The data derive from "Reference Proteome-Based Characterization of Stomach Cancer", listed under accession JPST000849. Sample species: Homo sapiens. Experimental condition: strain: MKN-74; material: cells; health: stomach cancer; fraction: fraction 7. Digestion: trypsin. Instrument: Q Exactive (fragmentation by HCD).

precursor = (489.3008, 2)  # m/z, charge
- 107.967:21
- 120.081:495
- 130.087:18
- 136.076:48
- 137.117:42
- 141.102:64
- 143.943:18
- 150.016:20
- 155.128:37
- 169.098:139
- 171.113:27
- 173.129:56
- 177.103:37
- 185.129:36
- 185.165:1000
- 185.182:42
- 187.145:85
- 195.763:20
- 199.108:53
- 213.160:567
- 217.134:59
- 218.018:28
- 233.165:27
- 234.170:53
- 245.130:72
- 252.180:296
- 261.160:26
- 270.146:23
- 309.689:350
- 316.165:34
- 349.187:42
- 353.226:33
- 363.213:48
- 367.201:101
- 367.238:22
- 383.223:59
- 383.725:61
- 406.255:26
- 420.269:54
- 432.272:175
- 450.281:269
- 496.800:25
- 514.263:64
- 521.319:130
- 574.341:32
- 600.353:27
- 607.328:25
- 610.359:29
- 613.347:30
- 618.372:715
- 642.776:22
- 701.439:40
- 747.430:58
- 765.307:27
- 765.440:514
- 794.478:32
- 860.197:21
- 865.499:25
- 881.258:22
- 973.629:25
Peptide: VIFPAPTPK(+8) (99%)
PTMs: a heavy SILAC label on K9 | Calculated mass: 976.5837 Da | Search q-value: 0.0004 | Source protein: NAD(P) transhydrogenase, mitochondrial (NNT, Q13423) | Species: Homo sapiens | Precursor neutral mass: 976.587 Da | Order not fixed by the main ion series: V1-I2
Interpreted peaks: 155.128 (y1); 252.180 (y2); 353.226 (y3); 450.281 (y4); 521.319 (y5); 261.160 (y5++); 618.372 (y6); 309.689 (y6++); 765.440 (y7); 383.223 (y7++); 213.160 (b2); 137.117 (y1-H2O); 234.170 (y2-H2O); 432.272 (y4-H2O); 217.134 (y4-NH3++); 747.430 (y7-H2O); 185.165 (a2); 141.102 (int PA-CO); 169.098 (int PA); 171.113 (int PT-CO); 199.108 (int PT); 245.130 (int FP); 270.146 (int APT); 316.165 (int FPA); 367.201 (int PAPT); 120.081 (immonium F)